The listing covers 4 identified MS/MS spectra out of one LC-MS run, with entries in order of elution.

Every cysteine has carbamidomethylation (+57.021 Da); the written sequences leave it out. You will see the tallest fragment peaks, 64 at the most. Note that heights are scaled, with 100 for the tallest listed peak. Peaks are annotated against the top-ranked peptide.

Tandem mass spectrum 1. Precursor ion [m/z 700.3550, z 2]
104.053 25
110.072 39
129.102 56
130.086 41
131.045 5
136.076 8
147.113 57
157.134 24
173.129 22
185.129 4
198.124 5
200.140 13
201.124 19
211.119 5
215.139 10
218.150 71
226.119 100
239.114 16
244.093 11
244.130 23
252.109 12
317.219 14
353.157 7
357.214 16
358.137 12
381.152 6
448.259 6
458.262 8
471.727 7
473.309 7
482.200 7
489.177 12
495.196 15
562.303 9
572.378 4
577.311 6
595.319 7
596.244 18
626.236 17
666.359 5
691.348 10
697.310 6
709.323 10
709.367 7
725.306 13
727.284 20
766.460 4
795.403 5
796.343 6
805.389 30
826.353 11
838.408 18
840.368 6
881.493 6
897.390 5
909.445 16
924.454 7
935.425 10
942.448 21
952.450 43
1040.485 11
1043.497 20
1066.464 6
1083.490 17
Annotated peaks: 226.119 -> b(2)-H2O+, 218.150 -> y(2)+, 147.113 -> y(1)+, 129.102 -> y(1)-H2O+, 952.450 -> b(8)+, 130.086 -> y(1)-NH3+, 110.072 -> imm(H), 805.389 -> y(7)+, 104.053 -> imm(M), 244.130 -> b(2)+, 942.448 -> y(8)+, 1043.497 -> y(9)+, 201.124 -> y(2)-NH3+, 838.408 -> b(7)+, 1083.490 -> b(9)+, 239.114 -> internal-TH, 357.214 -> b(3)+, 495.196 -> internal-HNEN, 317.219 -> y(3)+, 200.140 -> y(2)-H2O+, 489.177 -> internal-NENM, 358.137 -> internal-NEN, 252.109 -> internal-HN, 244.093 -> internal-NE, 935.425 -> b(8)-NH3+, 215.139 -> internal-LT, 691.348 -> y(6)+, 562.303 -> y(5)+, 458.262 -> b(4)+, 471.727 -> y(8)++, 924.454 -> a(8)+, 709.367 -> b(6)+, 353.157 -> internal-THN, 482.200 -> internal-THNE, 595.319 -> b(5)+, 448.259 -> y(4)+, 381.152 -> internal-HNE, 1066.464 -> b(9)-NH3+, 577.311 -> b(5)-H2O+, 131.045 -> b(1)+, 211.119 -> internal-TH-CO
Best hit: [Carbamyl]-SLLTHNENMVAK
Probability: 99%
PTMs: carbamylation on the N-terminus; Chemical formula: C58H98N18O20S; Error: +2.1 ppm; Observed mass: 1398.695 Da; Stretches of unproven order: none

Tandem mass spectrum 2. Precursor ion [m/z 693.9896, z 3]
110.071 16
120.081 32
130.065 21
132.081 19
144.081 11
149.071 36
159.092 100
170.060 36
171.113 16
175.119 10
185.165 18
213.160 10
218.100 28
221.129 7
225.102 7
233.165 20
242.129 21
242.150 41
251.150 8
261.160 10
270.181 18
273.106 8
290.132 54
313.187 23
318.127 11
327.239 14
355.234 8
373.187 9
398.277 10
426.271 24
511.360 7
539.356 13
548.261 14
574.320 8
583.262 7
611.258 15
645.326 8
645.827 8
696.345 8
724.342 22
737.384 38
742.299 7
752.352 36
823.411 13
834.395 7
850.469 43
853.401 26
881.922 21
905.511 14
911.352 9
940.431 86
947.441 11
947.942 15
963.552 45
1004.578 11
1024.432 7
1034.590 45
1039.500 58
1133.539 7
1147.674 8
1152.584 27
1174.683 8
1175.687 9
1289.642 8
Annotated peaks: 159.092 -> imm(W), 940.431 -> y(8)+, 1039.500 -> y(9)+, 290.132 -> a(2)+, 752.352 -> y(6)+, 120.081 -> imm(F), 1152.584 -> y(10)+, 853.401 -> y(7)+, 881.922 -> y(15)++, 110.071 -> imm(H), 947.942 -> y(16)++ iso1, 548.261 -> y(4)+, 947.441 -> y(16)++, 318.127 -> b(2)+, 175.119 -> y(1)+, 1289.642 -> y(11)+, 645.827 -> y(11)++ iso1, 645.326 -> y(11)++
Best hit: WMGTWEHLVSTGFNQMR
Probability: 99%
PTMs: none; Chemical formula: C93H134N26O25S2; Error: +0.7 ppm; Observed mass: 2078.947 Da; Stretches of unproven order: G3-E6, G12-F13, N14-M16

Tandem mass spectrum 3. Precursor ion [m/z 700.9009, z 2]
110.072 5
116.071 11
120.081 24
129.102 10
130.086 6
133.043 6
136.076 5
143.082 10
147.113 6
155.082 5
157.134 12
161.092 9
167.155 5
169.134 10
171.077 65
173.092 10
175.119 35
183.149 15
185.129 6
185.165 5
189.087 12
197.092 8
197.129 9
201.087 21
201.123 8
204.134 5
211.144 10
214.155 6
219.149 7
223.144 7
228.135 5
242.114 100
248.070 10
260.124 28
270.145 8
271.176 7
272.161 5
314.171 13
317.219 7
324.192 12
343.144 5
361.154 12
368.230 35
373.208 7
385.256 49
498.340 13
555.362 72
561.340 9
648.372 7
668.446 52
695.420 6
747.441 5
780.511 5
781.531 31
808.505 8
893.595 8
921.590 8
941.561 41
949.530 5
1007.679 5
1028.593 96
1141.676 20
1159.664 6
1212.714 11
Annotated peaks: 242.114 -> b(3)-H2O+, 1028.593 -> y(9)+, 555.362 -> y(5)+, 171.077 -> b(2)-H2O+, 668.446 -> y(6)+, 385.256 -> y(3)+, 941.561 -> y(8)+, 368.230 -> y(3)-NH3+, 175.119 -> y(1)+, 781.531 -> y(7)+, 260.124 -> b(3)+, 1141.676 -> y(10)+, 183.149 -> internal-LP-CO, 498.340 -> y(4)+, 189.087 -> b(2)+, 361.154 -> internal-LSC, 157.134 -> internal-AL-CO, 1212.714 -> y(11)+, 211.144 -> internal-LP, 248.070 -> internal-SC, 173.092 -> internal-TA, 161.092 -> a(2)+, 201.123 -> internal-LS, 271.176 -> y(2)-NH3+, 373.208 -> b(4)+, 185.129 -> internal-AL, 133.043 -> imm(C(cam)), 272.161 -> internal-ALS, 155.082 -> internal-TA-H2O, 343.144 -> internal-LSC-H2O
Best hit: STALSCLLGLPLR
Probability: 99%
PTMs: only the fixed ones; Chemical formula: C61H109N17O18S; Error: +1.1 ppm; Observed mass: 1399.787 Da; Stretches of unproven order: S1-T2, P11-L12

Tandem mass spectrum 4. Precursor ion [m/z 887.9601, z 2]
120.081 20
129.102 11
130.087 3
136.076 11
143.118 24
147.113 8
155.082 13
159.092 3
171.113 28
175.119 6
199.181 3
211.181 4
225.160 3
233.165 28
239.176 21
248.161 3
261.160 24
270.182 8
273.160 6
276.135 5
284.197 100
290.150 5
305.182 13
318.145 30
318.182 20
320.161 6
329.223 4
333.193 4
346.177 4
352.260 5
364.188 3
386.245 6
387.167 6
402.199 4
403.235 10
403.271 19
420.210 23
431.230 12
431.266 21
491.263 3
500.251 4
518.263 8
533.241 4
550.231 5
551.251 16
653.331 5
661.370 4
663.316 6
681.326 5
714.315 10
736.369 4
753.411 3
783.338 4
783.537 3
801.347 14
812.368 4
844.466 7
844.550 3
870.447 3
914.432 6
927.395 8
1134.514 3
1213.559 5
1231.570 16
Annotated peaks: 284.197 -> b(3)+, 318.145 -> internal-PGY, 233.165 -> internal-IF-CO, 171.113 -> b(2)+, 143.118 -> a(2)+, 261.160 -> internal-IF, 420.210 -> y(4)+, 431.266 -> b(4)+, 120.081 -> imm(F), 403.271 -> a(4)+, 551.251 -> y(5)+, 1231.570 -> y(11)+, 801.347 -> y(7)+, 305.182 -> y(3)+, 155.082 -> internal-PG, 431.230 -> internal-IPGY, 129.102 -> y(1)-H2O+, 136.076 -> imm(Y), 714.315 -> y(6)+, 518.263 -> internal-PGYLS, 147.113 -> y(1)+, 914.432 -> y(8)+, 681.326 -> internal-PGYLSY, 1213.559 -> y(11)-H2O+, 402.199 -> y(4)-H2O+, 533.241 -> y(5)-H2O+, 783.338 -> y(7)-H2O+, 346.177 -> internal-YLS-H2O, 1134.514 -> y(10)+, 130.087 -> y(1)-NH3+, 248.161 -> y(2)+, 364.188 -> internal-YLS
Best hit: GIIFIPGYLSYMN[Deamidated]GTK
Probability: 99%
PTMs: deamidation on N13; Chemical formula: C84H127N17O23S; Error: +2.5 ppm; Observed mass: 1773.906 Da; Stretches of unproven order: G1-I2, G7-Y8

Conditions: The sample was obtained from Homo sapiens. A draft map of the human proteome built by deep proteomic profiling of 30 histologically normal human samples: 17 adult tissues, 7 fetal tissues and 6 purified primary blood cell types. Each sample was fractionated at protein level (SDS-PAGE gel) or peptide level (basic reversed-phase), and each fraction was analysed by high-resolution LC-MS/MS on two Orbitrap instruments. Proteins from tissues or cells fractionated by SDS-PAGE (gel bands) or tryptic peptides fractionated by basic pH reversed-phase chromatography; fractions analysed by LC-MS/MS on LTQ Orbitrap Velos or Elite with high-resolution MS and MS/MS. Peptide fragmentation: HCD.